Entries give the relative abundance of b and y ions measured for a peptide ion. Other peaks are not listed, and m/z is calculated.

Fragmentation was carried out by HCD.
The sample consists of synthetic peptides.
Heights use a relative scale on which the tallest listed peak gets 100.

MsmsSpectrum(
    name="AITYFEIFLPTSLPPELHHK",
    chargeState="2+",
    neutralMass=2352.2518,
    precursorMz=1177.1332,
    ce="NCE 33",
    data=[(857.463, 100, "y7"), (1255.679, 100, "y11"), (725.350, 31, "b6"), (1515.832, 18, "y13"), (1368.763, 18, "y12"), (838.435, 15, "b7"), (421.231, 14, "y3"), (286.176, 13, "b3"), (985.503, 12, "b8"), (760.410, 10, "y6"), (596.308, 10, "b5"), (534.315, 10, "y4"), (970.547, 9, "y8"), (1057.579, 9, "y9"), (284.172, 8, "y2"), (185.128, 7, "b2"), (449.239, 6, "b4"), (1158.627, 5, "y10"), (1628.916, 2, "y14"), (1098.587, 2, "b9")]
)

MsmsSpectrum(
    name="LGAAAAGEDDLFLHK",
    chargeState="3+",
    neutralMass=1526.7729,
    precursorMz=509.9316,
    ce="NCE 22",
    data=[(707.852, 100, "y14²⁺"), (679.341, 52, "y13²⁺"), (608.304, 52, "y11²⁺"), (643.822, 44, "y12²⁺"), (171.113, 32, "b2"), (572.785, 31, "y10²⁺"), (242.150, 18, "b3"), (537.267, 17, "y9²⁺"), (313.187, 8, "b4"), (1073.526, 6, "y9"), (384.224, 5, "b5"), (284.172, 5, "y2"), (544.324, 4, "y4"), (887.462, 4, "y7"), (147.113, 4, "y1"), (397.256, 3, "y3"), (1144.563, 3, "y10"), (455.261, 3, "b6"), (444.235, 2, "y7²⁺"), (772.435, 2, "y6"), (329.208, 2, "y5²⁺"), (871.379, 2, "b10"), (508.756, 2, "y8²⁺"), (657.408, 1, "y5"), (386.721, 1, "y6²⁺"), (641.325, 1, "b8"), (1016.505, 1, "y8"), (691.341, 1, "b14²⁺"), (1131.532, 1, "b12"), (1215.600, 1, "y11"), (756.352, 1, "b9")]
)

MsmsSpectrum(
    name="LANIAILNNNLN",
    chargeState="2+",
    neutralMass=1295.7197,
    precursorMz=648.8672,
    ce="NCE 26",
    data=[(483.293, 100, "b5"), (701.358, 84, "y6"), (299.171, 83, "b3"), (596.377, 81, "b6"), (133.061, 76, "y1"), (412.255, 55, "b4"), (1051.589, 49, "b10"), (1164.674, 27, "b11"), (588.274, 27, "y5"), (246.145, 22, "y2"), (937.547, 21, "b9"), (709.461, 21, "b7"), (185.128, 20, "b2"), (814.442, 15, "y7"), (474.231, 14, "y4"), (823.504, 11, "b8"), (885.479, 8, "y8")]
)